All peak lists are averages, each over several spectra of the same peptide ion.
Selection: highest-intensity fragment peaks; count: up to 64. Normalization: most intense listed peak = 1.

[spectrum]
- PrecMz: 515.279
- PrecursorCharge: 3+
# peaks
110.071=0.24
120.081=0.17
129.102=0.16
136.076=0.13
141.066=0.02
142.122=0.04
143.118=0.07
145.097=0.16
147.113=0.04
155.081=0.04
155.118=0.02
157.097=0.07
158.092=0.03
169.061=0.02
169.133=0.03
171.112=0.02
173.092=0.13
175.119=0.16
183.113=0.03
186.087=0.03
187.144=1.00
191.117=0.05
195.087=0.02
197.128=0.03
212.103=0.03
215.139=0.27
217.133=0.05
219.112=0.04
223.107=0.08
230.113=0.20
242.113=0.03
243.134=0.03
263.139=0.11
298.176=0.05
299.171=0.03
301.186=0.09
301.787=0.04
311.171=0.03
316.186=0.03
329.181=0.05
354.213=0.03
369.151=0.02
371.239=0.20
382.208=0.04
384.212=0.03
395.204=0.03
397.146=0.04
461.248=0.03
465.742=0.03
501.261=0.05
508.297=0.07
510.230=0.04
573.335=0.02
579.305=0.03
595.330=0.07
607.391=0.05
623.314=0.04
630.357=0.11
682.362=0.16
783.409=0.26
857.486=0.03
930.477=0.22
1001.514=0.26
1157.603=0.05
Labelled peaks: 187.144 a2, 215.139 b2, 1001.514 y9, 783.409 y7, 110.071 imm H, 930.477 y8, 230.113 TAG internal, 371.239 y3, 120.081 imm F, 129.102 GV-CO internal, 175.119 y1, 145.097 TA-CO internal, 682.362 y6, 173.092 TA internal, 595.330 y5, 143.118 VA-CO internal, 157.097 GV internal, 508.297 y4, 501.261 y9²⁺, 191.117 AF-CO internal, 329.181 TAGV internal, 1157.603 y11, 155.081 TA-H2O internal, 219.112 AF internal, 465.742 y8²⁺, 197.128 b2-H2O, 316.186 b3, 579.305 y11²⁺, 354.213 y3-NH3, 299.171 AGVA internal, 158.092 y1-NH3, 212.103 TAG-H2O internal, 171.112 VA internal
Candidate: TLTAGVAFTSSHPVR
Confidence: 99%
Competing matches: none
PTMs: none
Elemental formula: C68H110N20O21
Theoretical neutral mass: 1542.8154 Da
Cleavages seen: 11 of 14
Order not shown by the fragments: T1-L2, G5-V6, P13-V14

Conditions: Taxon: Escherichia coli. Fragmented by HCD.